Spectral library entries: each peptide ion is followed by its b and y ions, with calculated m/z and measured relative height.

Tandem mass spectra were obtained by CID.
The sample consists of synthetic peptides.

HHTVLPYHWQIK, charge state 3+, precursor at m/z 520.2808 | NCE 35
260.20/5 = y2
275.13/26 = b2
294.67/3 = b5++
343.19/8 = b6++
356.20/19 = y5++
388.26/3 = y3
424.72/3 = b7++
475.24/100 = b4
486.26/45 = y7++
493.25/13 = b8++
542.80/16 = y8++
574.33/26 = y4
586.29/5 = b9++
588.33/26 = b5
592.33/6 = y9++
642.86/48 = y10++
650.32/13 = b10++
706.86/27 = b11++
711.39/60 = y5
848.44/11 = b7
874.46/5 = y6
971.51/21 = y7

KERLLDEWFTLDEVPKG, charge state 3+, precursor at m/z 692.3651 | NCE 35
204.13/2 = y2
258.14/2 = b2
301.19/33 = y3
378.22/11 = b6++
379.21/3 = y7++
400.26/10 = y4
414.25/3 = b3
429.73/3 = y8++
442.75/6 = b7++
503.27/5 = y9++
527.33/10 = b4
529.30/16 = y5
535.79/24 = b8++
596.31/10 = y10++
609.32/54 = b9++
640.41/5 = b5
644.33/33 = y6
659.84/32 = b10++
660.83/17 = y11++
716.39/25 = b11++
718.34/2 = y12++
755.44/14 = b6
757.41/27 = y7
773.90/35 = b12++
774.88/12 = y13++
831.42/12 = y14++
838.42/28 = b13++
858.46/55 = y8
884.48/10 = b7
887.95/100 = b14++
909.48/7 = y15++
936.48/8 = b15++
974.00/23 = y16++
1000.53/2 = b16++
1005.53/22 = y9
1070.56/10 = b8
1191.60/2 = y10
1217.63/4 = b9
1320.65/2 = y11

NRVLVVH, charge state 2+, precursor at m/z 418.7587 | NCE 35
156.08/54 = y1
255.15/16 = y2
271.15/2 = b2
341.22/2 = b6++
354.21/5 = y3
370.22/2 = b3
467.30/2 = y4
483.30/7 = b4
566.37/3 = y5
582.37/28 = b5
681.44/100 = b6

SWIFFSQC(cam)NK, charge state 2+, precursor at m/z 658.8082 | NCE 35
261.16/4 = y2
274.12/28 = b2
387.20/19 = b3
392.18/2 = y6++
421.19/8 = y3
465.71/3 = y7++
522.25/8 = y8++
534.27/13 = b4
549.24/17 = y4
615.29/100 = y9++
636.28/38 = y5
681.34/14 = b5
768.37/8 = b6
783.35/29 = y6
896.43/6 = b7
930.41/61 = y7
1043.50/33 = y8
1056.46/5 = b8
1170.50/5 = b9

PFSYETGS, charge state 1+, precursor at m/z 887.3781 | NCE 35
264.12/2 = y3
332.16/17 = b3
393.16/2 = y4
495.22/18 = b4
556.22/10 = y5
624.27/100 = b5
643.26/10 = y6
725.31/65 = b6
782.34/55 = b7
790.33/4 = y7